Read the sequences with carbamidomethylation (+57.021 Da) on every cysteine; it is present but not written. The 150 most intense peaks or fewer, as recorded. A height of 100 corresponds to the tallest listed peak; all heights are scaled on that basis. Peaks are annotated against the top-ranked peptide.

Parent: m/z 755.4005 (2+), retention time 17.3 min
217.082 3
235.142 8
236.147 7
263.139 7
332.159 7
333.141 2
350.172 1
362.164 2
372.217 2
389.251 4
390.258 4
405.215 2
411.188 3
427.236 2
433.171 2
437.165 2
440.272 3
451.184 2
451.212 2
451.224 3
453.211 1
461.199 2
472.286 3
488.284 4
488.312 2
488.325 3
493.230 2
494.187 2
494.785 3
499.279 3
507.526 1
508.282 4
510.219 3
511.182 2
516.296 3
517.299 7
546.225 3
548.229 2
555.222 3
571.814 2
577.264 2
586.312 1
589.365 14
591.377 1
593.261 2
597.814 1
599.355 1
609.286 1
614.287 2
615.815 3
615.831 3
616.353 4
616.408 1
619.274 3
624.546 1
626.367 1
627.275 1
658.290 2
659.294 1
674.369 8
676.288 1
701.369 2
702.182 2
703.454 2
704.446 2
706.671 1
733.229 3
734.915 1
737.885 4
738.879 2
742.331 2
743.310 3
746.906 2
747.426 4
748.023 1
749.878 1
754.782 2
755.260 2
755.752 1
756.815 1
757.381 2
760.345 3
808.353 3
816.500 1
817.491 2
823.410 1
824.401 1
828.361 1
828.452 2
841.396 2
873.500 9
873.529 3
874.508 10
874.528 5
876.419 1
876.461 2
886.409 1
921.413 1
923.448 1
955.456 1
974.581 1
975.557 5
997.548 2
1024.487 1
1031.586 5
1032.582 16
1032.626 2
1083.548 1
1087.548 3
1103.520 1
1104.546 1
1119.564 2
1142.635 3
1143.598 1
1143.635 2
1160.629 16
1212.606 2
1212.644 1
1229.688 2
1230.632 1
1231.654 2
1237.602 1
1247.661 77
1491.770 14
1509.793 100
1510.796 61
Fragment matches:
389.251	y3 +NKK
488.325	y4 +V
589.365	y5 +T
816.500	y7 +NI
873.529	y8 +G
974.581	y9 +T
1031.586	y10 +G
516.296	y10(2+)
1160.629	y11 +E
1247.661	y12 +S
263.139	b2 +YV
350.172	b3 +S
808.353	b8
1142.635	y11-18
1143.598	y11-17
571.814	y11-18(2+)
1230.632	y12-17
615.815	y12-17(2+)
332.159	b3-18
461.199	b4-18
619.274	b6-18
676.288	b7-18
1103.520	b11-18
235.142	a2
1509.793	prec
1143.635	y11-18+i
1510.796	prec+i
Peptide matches:
1. YVSEGTGNITVNKK (high)
Modified residues: none
Chemical formula: C65H108N18O23
Error: +2.0 ppm
Explained intensity: 57%
Source protein: Small ribosomal subunit protein uS9 (rpsI, A0A1M6R974)
Residues: 18-31
Stretches of unproven order: Y1-V2, N12-K14

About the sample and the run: This sample is of Flavobacterium johnsoniae origin. The sample: medium: CYE medium. The digestion used trypsin. Data acquired on timsTOF Pro.